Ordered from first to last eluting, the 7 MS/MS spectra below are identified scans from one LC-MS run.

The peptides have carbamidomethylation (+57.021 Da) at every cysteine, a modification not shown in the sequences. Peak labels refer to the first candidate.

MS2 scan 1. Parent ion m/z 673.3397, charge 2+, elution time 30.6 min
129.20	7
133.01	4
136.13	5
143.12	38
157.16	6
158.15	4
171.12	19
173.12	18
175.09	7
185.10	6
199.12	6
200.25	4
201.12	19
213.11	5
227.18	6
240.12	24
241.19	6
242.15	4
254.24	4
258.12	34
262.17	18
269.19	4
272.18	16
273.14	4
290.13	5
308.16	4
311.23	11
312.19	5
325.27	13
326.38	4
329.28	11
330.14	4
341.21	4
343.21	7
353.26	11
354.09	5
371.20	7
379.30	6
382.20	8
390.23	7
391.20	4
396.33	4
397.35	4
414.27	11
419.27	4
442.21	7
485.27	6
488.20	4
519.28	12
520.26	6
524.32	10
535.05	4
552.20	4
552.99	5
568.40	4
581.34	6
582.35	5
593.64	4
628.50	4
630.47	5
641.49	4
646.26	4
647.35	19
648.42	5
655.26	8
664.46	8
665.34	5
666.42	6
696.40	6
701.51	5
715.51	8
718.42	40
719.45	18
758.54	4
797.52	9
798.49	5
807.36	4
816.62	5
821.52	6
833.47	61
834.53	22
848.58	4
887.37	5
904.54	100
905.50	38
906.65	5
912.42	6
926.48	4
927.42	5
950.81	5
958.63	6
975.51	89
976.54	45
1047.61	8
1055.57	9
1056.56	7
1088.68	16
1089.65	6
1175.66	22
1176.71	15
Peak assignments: y1 +R (175.09), y2 +S (262.17), y3 +Q (390.23), y4 +E (519.28), y5 +Q (647.35), y6 +A (718.42), y7 +D (833.47), y8 +A (904.54), y9 +A (975.51), y10 +L (1088.68), y11 +S (1175.66), b2 +GI (171.12), b3 +S (258.12), b4 +L (371.20), b7 +AAD (628.50), y1-H2O (157.16), b3-H2O (240.12), b4-H2O (353.26), a2 (143.12), a4 (343.21), a5 (414.27), precursor-H2O 2+ (664.46), y5 isotope (648.42), y6 isotope (719.45), y7 isotope (834.53), y8 isotope (905.50), y9 isotope (976.54), y10 isotope (1089.65), y11 isotope (1176.71)
Putative IDs:
1. GISLAADAQEQSR, high

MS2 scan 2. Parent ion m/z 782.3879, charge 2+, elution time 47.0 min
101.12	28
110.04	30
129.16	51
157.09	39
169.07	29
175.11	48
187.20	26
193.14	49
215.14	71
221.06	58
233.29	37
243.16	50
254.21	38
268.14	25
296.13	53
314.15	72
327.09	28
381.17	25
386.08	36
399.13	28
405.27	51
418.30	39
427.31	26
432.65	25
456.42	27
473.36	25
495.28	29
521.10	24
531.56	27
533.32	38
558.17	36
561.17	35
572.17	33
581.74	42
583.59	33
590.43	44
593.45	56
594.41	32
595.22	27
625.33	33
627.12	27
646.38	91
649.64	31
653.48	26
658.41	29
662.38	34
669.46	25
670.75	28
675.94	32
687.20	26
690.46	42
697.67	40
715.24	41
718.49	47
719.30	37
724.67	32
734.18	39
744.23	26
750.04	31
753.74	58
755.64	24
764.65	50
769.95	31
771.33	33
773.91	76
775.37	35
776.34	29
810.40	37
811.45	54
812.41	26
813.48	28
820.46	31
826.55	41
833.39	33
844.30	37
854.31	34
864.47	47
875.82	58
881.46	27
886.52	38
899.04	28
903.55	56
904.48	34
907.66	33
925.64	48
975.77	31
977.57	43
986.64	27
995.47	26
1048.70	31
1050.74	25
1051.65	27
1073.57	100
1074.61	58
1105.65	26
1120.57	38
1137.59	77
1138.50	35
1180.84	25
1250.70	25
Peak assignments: y1 +R (175.11), y3 +TE (405.27), y4 +Q (533.32), y5 +L (646.38), y6 +E (775.37), y7 +Q (903.55), y9 +SM[Oxidation] (1137.59), y10 +L (1250.70), b2 +EI (243.16), b3 +A (314.15), b4 +L (427.31), y1-H2O (157.09), a2 (215.14), y7 isotope (904.48), y9 isotope (1138.50)
Putative IDs:
1. EIALSM[Oxidation]QELQTER, high

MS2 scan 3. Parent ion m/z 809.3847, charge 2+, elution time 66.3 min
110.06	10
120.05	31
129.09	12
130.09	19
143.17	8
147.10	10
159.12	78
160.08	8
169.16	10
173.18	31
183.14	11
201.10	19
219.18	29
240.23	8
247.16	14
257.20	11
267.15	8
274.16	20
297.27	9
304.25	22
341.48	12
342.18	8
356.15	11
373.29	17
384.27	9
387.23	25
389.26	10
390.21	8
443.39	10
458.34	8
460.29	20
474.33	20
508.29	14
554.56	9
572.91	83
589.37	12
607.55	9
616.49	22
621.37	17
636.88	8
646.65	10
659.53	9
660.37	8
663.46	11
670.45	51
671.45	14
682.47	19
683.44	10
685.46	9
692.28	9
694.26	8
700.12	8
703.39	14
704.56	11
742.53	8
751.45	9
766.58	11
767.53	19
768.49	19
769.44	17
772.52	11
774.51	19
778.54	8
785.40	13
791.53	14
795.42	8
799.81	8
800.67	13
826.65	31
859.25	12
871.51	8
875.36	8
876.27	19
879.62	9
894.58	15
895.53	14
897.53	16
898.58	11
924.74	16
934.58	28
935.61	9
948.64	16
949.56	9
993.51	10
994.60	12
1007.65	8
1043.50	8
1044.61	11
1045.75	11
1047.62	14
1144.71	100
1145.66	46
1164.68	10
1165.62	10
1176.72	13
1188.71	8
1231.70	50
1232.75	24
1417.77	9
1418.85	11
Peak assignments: y1 +K (147.10), y3 +PE (373.29), y4 +S (460.29), y5 +E (589.37), y7 +NA (774.51), y8 +C (934.58), y9 +L (1047.62), y10 +P (1144.71), y10 2+ (572.91), y11 +S (1231.70), y11 2+ (616.49), y12 +W (1417.77), b2 +SL (201.10), b3 +W (387.23), b4 +S (474.33), b2-H2O (183.14), a2 (173.18), precursor-H2O 2+ (800.67), W immonium (159.12), y8 isotope (935.61), y10 isotope (1145.66), y11 isotope (1232.75)
Putative IDs:
1. SLWSPLCNAESPEK, high

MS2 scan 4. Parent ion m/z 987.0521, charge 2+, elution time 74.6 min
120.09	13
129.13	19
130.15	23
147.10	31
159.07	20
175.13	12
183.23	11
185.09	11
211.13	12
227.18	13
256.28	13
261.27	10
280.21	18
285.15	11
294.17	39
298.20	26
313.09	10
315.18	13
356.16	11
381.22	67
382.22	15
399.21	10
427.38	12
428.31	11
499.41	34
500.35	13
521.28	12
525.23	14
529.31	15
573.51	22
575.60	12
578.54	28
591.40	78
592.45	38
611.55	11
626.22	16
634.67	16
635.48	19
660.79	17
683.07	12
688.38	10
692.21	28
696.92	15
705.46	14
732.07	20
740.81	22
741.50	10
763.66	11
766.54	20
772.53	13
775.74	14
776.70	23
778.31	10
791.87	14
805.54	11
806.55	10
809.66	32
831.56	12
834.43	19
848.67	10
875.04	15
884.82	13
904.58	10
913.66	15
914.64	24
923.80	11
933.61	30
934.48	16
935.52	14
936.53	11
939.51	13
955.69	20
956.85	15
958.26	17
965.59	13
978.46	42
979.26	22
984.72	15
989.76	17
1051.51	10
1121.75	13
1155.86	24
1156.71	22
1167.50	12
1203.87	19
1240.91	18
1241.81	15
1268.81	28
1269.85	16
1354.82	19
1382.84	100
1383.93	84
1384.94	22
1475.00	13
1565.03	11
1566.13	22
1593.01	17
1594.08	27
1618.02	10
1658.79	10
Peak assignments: y1 +K (147.10), y2 +F (294.17), y3 +S (381.22), y5 +PI (591.40), y6 +N (705.46), y14 (1475.00), b3 +GVV (256.28), b5 +SR (499.41), b8 +PAV (766.54), b9 +F (913.66), b10 +A (984.72), b13 +GNL (1268.81), b14 +N (1382.84), b16 +PI (1593.01), y1-NH3 (130.15), y6-NH3 (688.38), a4 (315.18), a14 (1354.82), a2 or y1-H2O (129.13), b12 2+ or b6-H2O (578.54), precursor-H2O 2+ (978.46), F immonium (120.09), y3 isotope (382.22), b5 isotope (500.35), y5 isotope (592.45), b13 isotope (1269.85), b14 isotope (1383.93)
Putative IDs:
1. GVVSRPAVFAGNLNPISFK, high

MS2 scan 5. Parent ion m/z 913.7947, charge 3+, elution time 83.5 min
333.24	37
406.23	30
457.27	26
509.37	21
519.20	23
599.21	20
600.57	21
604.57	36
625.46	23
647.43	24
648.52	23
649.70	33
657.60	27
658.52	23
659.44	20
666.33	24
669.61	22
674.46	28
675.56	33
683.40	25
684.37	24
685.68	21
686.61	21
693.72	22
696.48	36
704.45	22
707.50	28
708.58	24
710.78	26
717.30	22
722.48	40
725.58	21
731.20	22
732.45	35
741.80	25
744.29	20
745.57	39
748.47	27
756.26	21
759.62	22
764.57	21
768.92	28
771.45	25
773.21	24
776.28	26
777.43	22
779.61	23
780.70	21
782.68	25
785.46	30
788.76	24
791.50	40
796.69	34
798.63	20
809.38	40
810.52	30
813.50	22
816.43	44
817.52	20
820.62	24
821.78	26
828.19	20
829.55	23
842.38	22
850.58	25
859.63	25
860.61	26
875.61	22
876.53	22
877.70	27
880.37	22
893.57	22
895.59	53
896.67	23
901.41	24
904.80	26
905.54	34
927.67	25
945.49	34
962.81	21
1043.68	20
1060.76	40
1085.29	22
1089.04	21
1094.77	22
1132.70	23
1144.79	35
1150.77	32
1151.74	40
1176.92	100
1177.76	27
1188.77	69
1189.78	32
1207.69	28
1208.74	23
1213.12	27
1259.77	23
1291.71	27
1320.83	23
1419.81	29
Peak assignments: y3 +ASR (333.24), y6 +ELV (674.46), y7 +A (745.57), y8 +A (816.43), y9 +E (945.49), y10 +D (1060.76), y12 +GA (1188.77), y13 +A (1259.77), y14 +C (1419.81), y17 2+ +LLL (880.37), y22 2+ (1176.92), b11 (1094.77), b12 +L (1207.69), b12 2+ (604.57), b13 +L (1320.83), b19 2+ (962.81), y8 isotope (817.52), y12 isotope (1189.78), b12 isotope (1208.74)
Putative IDs:
1. GSTAAPPRQDLLLCAGADEAAELVASR, high

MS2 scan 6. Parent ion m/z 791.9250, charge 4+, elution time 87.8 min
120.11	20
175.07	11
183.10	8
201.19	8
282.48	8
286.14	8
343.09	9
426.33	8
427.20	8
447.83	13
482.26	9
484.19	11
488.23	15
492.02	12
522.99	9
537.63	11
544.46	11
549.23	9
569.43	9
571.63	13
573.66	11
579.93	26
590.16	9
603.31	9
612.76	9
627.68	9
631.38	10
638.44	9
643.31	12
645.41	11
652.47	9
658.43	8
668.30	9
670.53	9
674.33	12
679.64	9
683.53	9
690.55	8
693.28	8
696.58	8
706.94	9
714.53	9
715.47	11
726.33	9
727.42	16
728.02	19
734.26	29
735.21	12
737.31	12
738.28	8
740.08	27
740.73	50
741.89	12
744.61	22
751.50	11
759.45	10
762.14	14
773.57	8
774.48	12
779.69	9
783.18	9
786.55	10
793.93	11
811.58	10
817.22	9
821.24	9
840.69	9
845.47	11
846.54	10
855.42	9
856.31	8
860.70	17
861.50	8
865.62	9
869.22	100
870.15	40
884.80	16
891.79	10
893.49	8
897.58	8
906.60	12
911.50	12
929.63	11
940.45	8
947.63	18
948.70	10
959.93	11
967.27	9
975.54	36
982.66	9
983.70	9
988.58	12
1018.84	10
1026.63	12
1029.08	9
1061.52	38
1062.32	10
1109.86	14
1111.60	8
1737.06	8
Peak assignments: y8 (744.61), y9 +T (845.47), y10 +H (982.66), y10 2+ (492.02), y13 2+ +GTL (627.68), y17 (1737.06), y17 2+ (869.22), y17 3+ (579.93), y21 2+ (1061.52), y22 2+ +P (1109.86), b9 (947.63), b10 2+ +P (522.99), b11 2+ +P (571.63), y6-NH3 (569.43), b7-NH3 (696.58), b9-H2O (929.63), b2 or y1 (175.07), y15 2+ or y8-NH3 (727.42), F immonium (120.11), b9 isotope (948.70)
Putative IDs:
1. SSKPLLSFSPPSTVPWAEGTLHTASALGVAR, high

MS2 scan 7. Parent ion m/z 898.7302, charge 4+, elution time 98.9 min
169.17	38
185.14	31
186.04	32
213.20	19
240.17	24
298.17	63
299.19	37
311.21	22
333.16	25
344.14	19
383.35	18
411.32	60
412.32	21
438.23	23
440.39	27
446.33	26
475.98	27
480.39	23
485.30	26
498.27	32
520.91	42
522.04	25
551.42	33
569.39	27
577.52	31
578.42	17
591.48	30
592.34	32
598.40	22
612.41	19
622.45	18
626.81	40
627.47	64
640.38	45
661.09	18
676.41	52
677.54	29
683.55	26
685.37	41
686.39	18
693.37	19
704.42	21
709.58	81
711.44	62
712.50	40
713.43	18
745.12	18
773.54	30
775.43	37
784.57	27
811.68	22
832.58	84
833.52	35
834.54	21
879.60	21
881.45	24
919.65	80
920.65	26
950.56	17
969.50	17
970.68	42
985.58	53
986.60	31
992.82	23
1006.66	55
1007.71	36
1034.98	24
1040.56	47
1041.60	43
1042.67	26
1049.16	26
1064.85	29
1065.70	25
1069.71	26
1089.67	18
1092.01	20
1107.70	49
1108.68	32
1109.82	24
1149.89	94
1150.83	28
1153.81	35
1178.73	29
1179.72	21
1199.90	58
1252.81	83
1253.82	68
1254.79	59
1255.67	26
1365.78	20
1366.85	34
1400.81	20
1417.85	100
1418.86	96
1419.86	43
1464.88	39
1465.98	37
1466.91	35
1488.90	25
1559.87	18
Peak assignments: y3 +GTR (333.16), y4 +L (446.33), y6 +TE (676.41), y7 +V (775.43), y8 +G (832.58), y9 +S (919.65), y10 +S (1006.66), y11 +T (1107.70), y12 +A (1178.73), y14 2+ +AA (661.09), y15 +P (1417.85), y16 +A (1488.90), y16 2+ (745.12), y17 +A (1559.87), y23 2+ (1064.85), b2 +LV (213.20), b7 (709.58), b9 +M[Oxidation]E (985.58), b11 2+ +PV (591.48), b12 +A (1252.81), b13 +I (1365.78), b14 +V (1464.88), y11-H2O (1089.67), y6 isotope (677.54), y8 isotope (833.52), y9 isotope (920.65), b9 isotope (986.60), y10 isotope (1007.71), y11 isotope (1108.68), y12 isotope (1179.72), b12 isotope (1253.82), y15 isotope (1418.86), b14 isotope (1465.98)
Putative IDs:
1. LVPLSQAM[Oxidation]EPVAIVPAELSAAAPAAATSSGVTELGTR, high

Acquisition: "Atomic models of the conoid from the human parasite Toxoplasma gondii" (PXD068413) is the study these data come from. The sample originates from Toxoplasma gondii. Proteins were digested with trypsin. Spectra from Orbitrap Eclipse. MS2 resolution: low (0.5 m/z tolerance).